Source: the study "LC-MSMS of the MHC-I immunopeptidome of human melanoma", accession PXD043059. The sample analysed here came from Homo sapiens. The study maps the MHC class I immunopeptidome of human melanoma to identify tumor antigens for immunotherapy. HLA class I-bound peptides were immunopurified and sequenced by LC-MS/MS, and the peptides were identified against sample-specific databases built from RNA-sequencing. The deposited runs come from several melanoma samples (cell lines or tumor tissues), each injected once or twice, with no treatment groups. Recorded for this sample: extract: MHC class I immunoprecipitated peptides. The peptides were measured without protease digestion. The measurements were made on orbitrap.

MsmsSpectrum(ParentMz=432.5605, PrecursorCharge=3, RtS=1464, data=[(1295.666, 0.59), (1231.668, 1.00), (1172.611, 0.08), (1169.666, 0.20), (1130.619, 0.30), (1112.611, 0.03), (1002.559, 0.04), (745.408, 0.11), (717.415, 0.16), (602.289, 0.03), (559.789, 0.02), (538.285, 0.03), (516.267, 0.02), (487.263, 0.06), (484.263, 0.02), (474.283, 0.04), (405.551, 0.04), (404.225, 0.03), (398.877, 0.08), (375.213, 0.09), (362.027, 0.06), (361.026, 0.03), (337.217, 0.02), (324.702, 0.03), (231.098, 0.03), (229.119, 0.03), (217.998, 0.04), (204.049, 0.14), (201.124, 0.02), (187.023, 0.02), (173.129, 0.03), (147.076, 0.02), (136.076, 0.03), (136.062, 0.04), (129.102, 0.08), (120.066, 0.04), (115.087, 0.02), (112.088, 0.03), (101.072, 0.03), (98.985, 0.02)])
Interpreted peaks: 120.066 -> y(1), 404.225 -> y(3), 375.213 -> b(3), 474.283 -> b(4), 745.408 -> b(6), 231.098 -> y(2)-NH3, 487.263 -> y(4)-CH4SO, 602.289 -> y(5)-CH4SO, 516.267 -> b(8)-NH3^2, 1112.611 -> b(9)-CH4SO, 717.415 -> a(6), 1295.666 -> precursor, 101.072 -> Imm-Q, 112.088 -> Imm-R-NH3
Leading candidate: RFAVRDM[Oxidation]RQT (fairly high)
Molecular formula: C53H90N20O16S; Explained intensity: 34%; Cleavages seen: 5 of 9; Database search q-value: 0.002; Residues the ladder does not order: R1-A3, R5-D6, R8-Q9